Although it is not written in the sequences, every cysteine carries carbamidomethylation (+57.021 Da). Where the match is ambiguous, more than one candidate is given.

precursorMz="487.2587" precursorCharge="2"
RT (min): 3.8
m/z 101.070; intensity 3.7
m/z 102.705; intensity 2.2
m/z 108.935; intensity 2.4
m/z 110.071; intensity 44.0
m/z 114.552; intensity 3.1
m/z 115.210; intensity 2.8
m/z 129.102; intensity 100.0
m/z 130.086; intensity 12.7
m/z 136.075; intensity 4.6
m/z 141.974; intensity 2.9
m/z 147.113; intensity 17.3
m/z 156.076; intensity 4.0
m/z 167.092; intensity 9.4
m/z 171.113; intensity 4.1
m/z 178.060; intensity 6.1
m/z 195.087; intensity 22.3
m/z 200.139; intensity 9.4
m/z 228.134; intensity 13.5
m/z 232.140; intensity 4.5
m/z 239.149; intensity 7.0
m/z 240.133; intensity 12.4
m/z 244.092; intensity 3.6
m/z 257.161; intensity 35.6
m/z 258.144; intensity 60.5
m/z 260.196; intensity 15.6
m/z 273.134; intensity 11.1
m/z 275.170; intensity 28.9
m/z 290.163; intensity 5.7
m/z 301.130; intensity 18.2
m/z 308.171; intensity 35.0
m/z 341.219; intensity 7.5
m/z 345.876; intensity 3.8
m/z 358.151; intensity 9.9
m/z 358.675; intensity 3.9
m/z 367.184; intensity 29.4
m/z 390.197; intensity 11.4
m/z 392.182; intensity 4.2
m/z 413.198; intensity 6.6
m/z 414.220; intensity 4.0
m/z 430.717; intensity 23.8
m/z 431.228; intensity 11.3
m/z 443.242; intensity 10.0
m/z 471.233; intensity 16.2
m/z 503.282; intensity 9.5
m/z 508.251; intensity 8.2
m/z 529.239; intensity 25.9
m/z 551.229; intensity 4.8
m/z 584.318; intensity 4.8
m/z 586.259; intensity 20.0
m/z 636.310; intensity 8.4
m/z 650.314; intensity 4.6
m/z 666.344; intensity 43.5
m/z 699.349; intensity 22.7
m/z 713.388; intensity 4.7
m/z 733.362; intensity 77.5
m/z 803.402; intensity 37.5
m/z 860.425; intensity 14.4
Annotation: [(147.113, "y1"), (275.170, "y2"), (503.282, "y4"), (666.344, "y5"), (803.402, "y6"), (171.113, "b2"), (308.171, "b3"), (471.233, "b4"), (586.259, "b5"), (699.349, "b6"), (129.102, "y1-H2O"), (130.086, "y1-NH3"), (257.161, "y2-H2O"), (258.144, "y2-NH3"), (290.163, "b3-H2O"), (443.242, "a4"), (392.182, "int. YDI"), (529.239, "int. LHYD"), (101.070, "Q immonium"), (110.071, "H immonium"), (136.075, "Y immonium")]
Suggested sequence: GLHYDIQK
Estimated probability: 98%
Close rivals: none
Monoisotopic mass: 972.5029 Da

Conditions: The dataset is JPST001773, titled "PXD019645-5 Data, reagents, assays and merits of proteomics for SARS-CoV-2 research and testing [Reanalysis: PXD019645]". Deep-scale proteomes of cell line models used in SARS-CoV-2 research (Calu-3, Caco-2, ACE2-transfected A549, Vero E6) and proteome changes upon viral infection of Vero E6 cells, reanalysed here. Digest: trypsin. Mass spectrometer: Orbitrap Fusion Lumos.